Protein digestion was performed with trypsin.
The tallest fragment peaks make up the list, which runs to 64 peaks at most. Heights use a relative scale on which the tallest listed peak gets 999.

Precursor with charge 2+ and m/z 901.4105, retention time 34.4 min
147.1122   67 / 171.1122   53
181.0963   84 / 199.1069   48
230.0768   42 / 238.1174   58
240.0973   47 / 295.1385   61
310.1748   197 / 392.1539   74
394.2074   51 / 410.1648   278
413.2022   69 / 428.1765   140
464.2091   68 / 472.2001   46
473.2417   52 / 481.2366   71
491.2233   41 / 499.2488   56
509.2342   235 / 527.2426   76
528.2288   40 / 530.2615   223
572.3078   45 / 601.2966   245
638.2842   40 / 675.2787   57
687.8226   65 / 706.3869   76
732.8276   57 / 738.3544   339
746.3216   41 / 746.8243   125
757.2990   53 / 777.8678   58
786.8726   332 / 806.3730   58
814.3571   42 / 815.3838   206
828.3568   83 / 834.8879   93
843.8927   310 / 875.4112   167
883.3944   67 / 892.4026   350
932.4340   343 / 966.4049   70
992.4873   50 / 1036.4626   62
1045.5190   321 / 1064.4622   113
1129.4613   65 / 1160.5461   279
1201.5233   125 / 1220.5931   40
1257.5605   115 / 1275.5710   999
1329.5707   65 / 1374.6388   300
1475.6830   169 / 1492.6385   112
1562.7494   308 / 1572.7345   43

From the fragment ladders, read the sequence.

The precursor at m/z 901.4105 with charge 2+ has a neutral mass of 1800.806 Da.

From a start of water plus a proton (19.018), the y ions read from the C-terminal end:
y1 147.1122: +128.0944 = K
y2 310.1748: +163.0626 = Y
y3 473.2417: +163.0669 = Y
y4 530.2615: +57.0198 = G
y5 601.2966: +71.0351 = A
y6 738.3544: +137.0578 = H
y7 875.4112: +137.0568 = H
y8 932.4340: +57.0228 = G
y9 1045.5190: +113.0850 = L/I
y10 1160.5461: +115.0271 = D
y11 1275.5710: +115.0249 = D
y12 1374.6388: +99.0678 = V
y13 1475.6830: +101.0442 = T
y14 1572.7345: +97.0515 = P
Between the last y ion and the whole peptide (MH+): 229.08 = possibly D + N

Here is the b series, read from the N-terminus and starting from a proton (1.007):
b 230.0768: +229.0695 = possibly D + N
b 428.1765: +198.0997 = possibly P + T
b 527.2426: +99.0661 = V
b 757.2990: +230.0564 = perhaps D + D
b 1064.4622: +307.1632 = residues not identified by this step
b 1201.5233: +137.0611 = H
b 1329.5707: +128.0474 = possibly Q, or A + G
b 1492.6385: +163.0678 = Y
Gap from the last b ion to MH+ - H2O: 291.16 = possibly K + Y

These steps get as far as <gap 229.0695>PTVDDLGHHAGYYK, leaving the gaps open. L is written for L/I.

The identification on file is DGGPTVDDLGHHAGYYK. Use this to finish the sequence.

DGG accounts for the 229.0695 gap (calc. 229.070).
Total: 1800.807 Da calculated, 1800.806 Da from the precursor.

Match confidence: 99%
Annotation: 1275.57 (y(11)); 892.40 (prec-H2O++); 932.43 (y(8)); 738.35 (y(6)); 786.87 (y(14)++); 1045.52 (y(9)); 843.89 (y(16)++); 1374.64 (y(12)); 1160.55 (y(10)); 410.16 (b(5)-H2O); 601.30 (y(5)); 509.23 (b(6)-H2O); 530.26 (y(4)); 815.38 (y(15)++); 310.17 (y(2)); 1475.68 (y(13)); 875.41 (y(7)); 428.18 (b(5)); 746.82 (b(15)++); 1201.52 (b(12)); 1257.56 (y(11)-H2O); 1064.46 (b(11)); 1492.64 (b(15)); 834.89 (y(16)-H2O++); 181.10 (internal PT-H2O); 828.36 (b(16)++); 527.24 (b(6)); 413.20 (internal PTVD); 147.11 (y(1)); 1329.57 (b(14)); 687.82 (y(12)++); 1036.46 (a(11)); 777.87 (y(14)-H2O++); 806.37 (y(15)-H2O++); 499.25 (a(6)); 171.11 (internal LG); 757.30 (b(8)); 473.24 (y(3)); 199.11 (internal PT); 1572.73 (y(14)); 230.08 (b(3)); 528.23 (internal PTVDD); 638.28 (y(11)++)